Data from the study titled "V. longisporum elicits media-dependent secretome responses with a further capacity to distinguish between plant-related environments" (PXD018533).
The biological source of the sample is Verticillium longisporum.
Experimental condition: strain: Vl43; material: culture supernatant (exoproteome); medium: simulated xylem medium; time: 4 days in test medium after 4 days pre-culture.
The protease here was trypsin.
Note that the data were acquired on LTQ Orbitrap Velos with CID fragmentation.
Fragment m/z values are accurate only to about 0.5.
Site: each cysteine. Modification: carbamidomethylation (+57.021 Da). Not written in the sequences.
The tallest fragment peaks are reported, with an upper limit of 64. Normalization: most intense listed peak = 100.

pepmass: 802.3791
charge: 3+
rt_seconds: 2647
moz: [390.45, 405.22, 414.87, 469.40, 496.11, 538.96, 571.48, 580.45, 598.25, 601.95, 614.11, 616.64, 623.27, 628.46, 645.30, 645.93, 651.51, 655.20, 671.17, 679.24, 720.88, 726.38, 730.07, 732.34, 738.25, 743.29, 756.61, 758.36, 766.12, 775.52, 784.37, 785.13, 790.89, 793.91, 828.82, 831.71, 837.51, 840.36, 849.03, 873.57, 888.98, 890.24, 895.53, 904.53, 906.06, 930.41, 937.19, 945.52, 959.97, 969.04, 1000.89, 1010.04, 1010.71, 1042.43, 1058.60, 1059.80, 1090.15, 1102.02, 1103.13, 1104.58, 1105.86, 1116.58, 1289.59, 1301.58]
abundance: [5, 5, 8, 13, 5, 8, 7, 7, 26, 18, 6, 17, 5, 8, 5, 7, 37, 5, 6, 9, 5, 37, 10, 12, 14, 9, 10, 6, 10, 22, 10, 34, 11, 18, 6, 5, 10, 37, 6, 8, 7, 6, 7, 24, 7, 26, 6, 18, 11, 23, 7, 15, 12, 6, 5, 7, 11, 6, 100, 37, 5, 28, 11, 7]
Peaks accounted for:
598.25 y4
726.38 y5
930.41 y7
1116.58 y9
1301.58 y11
651.51 y11++
756.61 y13++
785.13 y14++
888.98 y16++
945.52 y17++
1010.04 y18++
1103.13 y20++
837.51 b8
1104.58 b11
1289.59 b13
645.30 b13++
738.25 b15++
840.36 b17++
904.53 b18++
969.04 b19++
895.53 b18-H2O++
959.97 b19-H2O++
Match: TVDAELAHGPLGQGEGFQEFM[+15.9949]R (confident, 99%)
PTMs: oxidation on M21
Mass error: +1.5 ppm
Matched intensity: 59%
Bonds covered: 12 of 21
Residues whose order the peaks leave open: T1-V2, D3-A4, A7-H8, P10-L11, G12-Q13, G14-E15, G16-F17, F20-R22